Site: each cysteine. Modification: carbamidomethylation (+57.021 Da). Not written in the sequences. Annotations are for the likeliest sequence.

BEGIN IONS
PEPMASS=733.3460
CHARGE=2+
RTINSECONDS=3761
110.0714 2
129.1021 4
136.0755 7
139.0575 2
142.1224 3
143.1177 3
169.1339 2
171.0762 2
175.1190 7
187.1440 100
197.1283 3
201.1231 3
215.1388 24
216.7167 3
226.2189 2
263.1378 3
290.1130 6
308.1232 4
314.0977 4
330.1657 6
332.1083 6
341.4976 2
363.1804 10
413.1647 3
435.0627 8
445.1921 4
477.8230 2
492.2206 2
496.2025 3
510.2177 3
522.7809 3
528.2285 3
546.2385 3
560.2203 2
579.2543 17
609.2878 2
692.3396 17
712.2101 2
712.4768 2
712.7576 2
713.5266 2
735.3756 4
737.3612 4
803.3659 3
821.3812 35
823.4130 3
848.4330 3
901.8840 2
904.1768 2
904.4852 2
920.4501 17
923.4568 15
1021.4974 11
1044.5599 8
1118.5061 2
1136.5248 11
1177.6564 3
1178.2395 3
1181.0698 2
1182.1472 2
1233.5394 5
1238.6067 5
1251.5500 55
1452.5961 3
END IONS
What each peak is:
- 175.1190: y_1
- 363.1804: y_3
- 492.2206: y_4
- 579.2543: y_5
- 692.3396: y_6
- 821.3812: y_7
- 920.4501: y_8
- 1021.4974: y_9
- 1136.5248: y_10
- 1251.5500: y_11
- 215.1388: b_2
- 330.1657: b_3
- 445.1921: b_4
- 546.2385: b_5
- 803.3659: y_7-H2O
- 1118.5061: y_10-H2O
- 1233.5394: y_11-H2O
- 197.1283: b_2-H2O
- 528.2285: b_5-H2O
- 187.1440: a_2
- 201.1231: internal TV
- 314.0977: internal DDT-H2O
- 332.1083: internal DDT
Shortlist: {"TIDDTVEISEGMR": 0.99}
Mods: none
Calculated monoisotopic mass: 1464.6766 Da
Intensity explained: 71%
Backbone bonds with an ion: 10 of 12
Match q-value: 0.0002

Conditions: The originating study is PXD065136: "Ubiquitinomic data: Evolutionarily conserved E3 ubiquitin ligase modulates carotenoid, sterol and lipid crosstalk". Sample: Phaffia rhodozyma. Experimental condition: strain: CBS 6938; material: cells; time: 12 h culture; extract: K-ε-GG ubiquitin remnant peptide enrichment. The enzyme used for digestion was trypsin. The fragmentation method was HCD, and the measurements were made on Q Exactive HF-X.